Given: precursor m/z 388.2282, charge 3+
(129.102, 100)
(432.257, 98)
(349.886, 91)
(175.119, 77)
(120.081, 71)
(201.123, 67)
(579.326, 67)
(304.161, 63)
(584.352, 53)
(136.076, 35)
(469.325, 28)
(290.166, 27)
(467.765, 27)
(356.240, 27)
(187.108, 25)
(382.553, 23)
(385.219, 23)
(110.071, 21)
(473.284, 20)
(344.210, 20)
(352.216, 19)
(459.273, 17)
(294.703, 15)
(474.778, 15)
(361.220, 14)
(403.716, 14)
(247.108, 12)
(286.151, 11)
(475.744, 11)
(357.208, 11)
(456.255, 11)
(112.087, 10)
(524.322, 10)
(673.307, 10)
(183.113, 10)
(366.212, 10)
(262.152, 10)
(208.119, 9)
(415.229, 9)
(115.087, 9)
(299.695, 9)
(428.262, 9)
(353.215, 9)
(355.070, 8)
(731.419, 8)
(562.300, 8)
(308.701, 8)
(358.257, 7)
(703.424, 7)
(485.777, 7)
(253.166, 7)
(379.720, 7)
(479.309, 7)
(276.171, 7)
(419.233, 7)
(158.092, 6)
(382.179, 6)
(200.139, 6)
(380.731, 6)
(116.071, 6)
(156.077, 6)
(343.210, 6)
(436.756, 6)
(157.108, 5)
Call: DLRAKFKER, 99%
Modifications: none | Theoretical neutral mass: 1161.6618 Da | Mass error: +0.8 ppm | Intensity explained: 64% | Backbone bonds with an ion: 7 of 8 | From protein: Programmed cell death 6-interacting protein (PDCD6IP, Q8WUM4) | Location: 467-475 | Organism: Homo sapiens | Residues the ladder does not order: L2-R3
Interpreted peaks: {"Imm-R-NH3": 112.09, "Imm-F": 120.08, "y1-H2O+": 157.11, "y1-NH3+": 158.09, "y1+": 175.12, "int(AK)": 200.14, "a2+": 201.12, "y3-NH3++": 208.12, "int(KF)": 276.17, "y2-H2O+": 286.15, "y4++": 290.17, "y2+": 304.16, "y8+++": 349.89, "int(RAK)": 356.24, "b6-H2O++": 357.21, "b6++": 366.21, "p-NH3+++": 382.55, "b3+": 385.22, "y3-NH3+": 415.23, "a4+": 428.26, "y3+": 432.26, "b4+": 456.26, "y7-NH3++": 459.27, "int(LRAK)": 469.33, "b8-H2O++": 485.78, "y8++": 524.32, "y4-NH3+": 562.30, "y4+": 579.33, "b5+": 584.35, "a6+": 703.42, "b6+": 731.42}

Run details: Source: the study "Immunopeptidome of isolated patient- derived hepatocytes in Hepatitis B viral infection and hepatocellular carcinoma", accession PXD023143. Sample organism: Homo sapiens. Sample conditions: extract: HLA-I bound peptides (immunoprecipitation). Data were acquired on peptides that had not been treated with a protease. Acquisition details: instrument Orbitrap Fusion Lumos, fragmentation HCD.